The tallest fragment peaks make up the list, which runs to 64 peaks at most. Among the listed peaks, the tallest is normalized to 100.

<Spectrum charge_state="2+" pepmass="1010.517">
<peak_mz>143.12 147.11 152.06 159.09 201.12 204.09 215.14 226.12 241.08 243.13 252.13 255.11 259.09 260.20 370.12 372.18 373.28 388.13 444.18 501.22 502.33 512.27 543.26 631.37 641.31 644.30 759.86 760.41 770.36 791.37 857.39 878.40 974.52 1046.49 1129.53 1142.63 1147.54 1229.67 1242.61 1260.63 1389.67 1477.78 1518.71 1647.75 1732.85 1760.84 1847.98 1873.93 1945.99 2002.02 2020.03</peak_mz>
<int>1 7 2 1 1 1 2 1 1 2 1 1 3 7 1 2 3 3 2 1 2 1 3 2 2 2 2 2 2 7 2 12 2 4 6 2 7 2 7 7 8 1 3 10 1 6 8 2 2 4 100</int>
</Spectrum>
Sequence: DRD(cam)VTFSPATIEEELIK (prob. 0.55) or (cam)-DRDVTFSPATIEEELIK (prob. 0.15) or D(cam)RDVTFSPATIEEELIK (prob. 0.15)
Protein's organism: Mus musculus; Observed mass: 2019.019 Da
Ions assigned (best match): {"y(1)": 147.11, "int(VT)": 201.12, "int(TI)": 215.14, "int(EE-H2O)": 241.08, "int(IE)": 243.13, "b(2)-NH3": 255.11, "int(EE)": 259.09, "y(2)": 260.20, "int(EEE-H2O)": 370.12, "int(IEE)": 372.18, "y(3)": 373.28, "int(EEE)": 388.13, "b(3)": 444.18, "int(IEEE)": 501.22, "y(4)": 502.33, "int(PATIE)": 512.27, "b(4)": 543.26, "y(5)": 631.37, "int(PATIEE)": 641.31, "b(5)": 644.30, "b(13)++": 759.86, "y(6)": 760.41, "b(6)": 791.37, "b(7)": 878.40, "b(9)": 1046.49, "b(10)-H2O": 1129.53, "y(10)": 1142.63, "b(10)": 1147.54, "y(11)": 1229.67, "b(11)-H2O": 1242.61, "b(11)": 1260.63, "b(12)": 1389.67, "y(13)": 1477.78, "b(13)": 1518.71, "b(14)": 1647.75, "a(15)": 1732.85, "b(15)": 1760.84, "b(16)": 1873.93, "p": 2020.03}

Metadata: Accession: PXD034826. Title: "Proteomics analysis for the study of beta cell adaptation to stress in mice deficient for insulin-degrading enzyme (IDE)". This one is from Mus musculus. Sample conditions: strain: NOD; material: pancreatic islets. The protein sample was treated with trypsin for digestion. For these measurements the instrument was timsTOF. The software merged each recognised isotope cluster into one peak at charge 1.